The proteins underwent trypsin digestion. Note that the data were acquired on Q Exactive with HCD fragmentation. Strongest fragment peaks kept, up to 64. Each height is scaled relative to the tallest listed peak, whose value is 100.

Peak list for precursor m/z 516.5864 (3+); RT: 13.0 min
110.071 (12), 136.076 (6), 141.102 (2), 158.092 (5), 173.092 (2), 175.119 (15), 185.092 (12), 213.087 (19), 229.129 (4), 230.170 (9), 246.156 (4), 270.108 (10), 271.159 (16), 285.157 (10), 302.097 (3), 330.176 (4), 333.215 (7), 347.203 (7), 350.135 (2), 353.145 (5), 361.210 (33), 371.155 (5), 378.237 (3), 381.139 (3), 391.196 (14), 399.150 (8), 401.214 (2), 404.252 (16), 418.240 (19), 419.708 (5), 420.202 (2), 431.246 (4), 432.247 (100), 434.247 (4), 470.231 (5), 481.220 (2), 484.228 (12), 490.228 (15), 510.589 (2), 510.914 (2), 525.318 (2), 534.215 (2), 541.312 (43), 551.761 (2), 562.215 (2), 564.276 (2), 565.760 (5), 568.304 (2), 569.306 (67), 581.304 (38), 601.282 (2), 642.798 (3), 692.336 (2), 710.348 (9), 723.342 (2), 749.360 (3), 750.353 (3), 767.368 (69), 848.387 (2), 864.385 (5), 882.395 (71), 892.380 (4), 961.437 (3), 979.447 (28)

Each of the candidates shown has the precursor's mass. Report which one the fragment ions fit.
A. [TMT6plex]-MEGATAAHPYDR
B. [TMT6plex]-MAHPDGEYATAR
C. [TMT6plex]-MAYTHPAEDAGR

[TMT6plex]-MAHPDGEYATAR, listed as B. b and y ions matched in the spectrum: 2 for A, 19 for B and 3 for C.

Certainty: near certain, 99%
Peak labels: H immonium at 110.071, Y immonium at 136.076, y1-NH3 at 158.092, internal AT at 173.092, y1 at 175.119, internal PD-CO at 185.092, internal PD at 213.087, y2-NH3 at 229.129, cleaved tag at 230.170, y2 at 246.156, internal PDG at 270.108, b3(2+) at 285.157, internal DGE at 302.097, y3-NH3 at 330.176, a1 at 333.215, y3 at 347.203, internal GEY at 350.135, b1 at 361.210, b5(2+) at 391.196, internal PDGE at 399.150, y4-NH3 at 401.214, a2 at 404.252, y4 at 418.240, b6(2+) at 419.708, b2 at 432.247, y9-H2O(2+) at 481.220, b7(2+) at 484.228, y9(2+) at 490.228, prec-H2O(3+) at 510.589, prec-NH3(3+) at 510.914, a3 at 541.312, internal PDGEY at 562.215, y5-NH3 at 564.276, b8(2+) at 565.760, b3 at 569.306, y5 at 581.304, b9(2+) at 601.282, b10-H2O(2+) at 642.798, y6-H2O at 692.336, y6 at 710.348, y7-H2O at 749.360, y7 at 767.368, y8-H2O at 864.385, y8 at 882.395, y9-H2O at 961.437, y9 at 979.447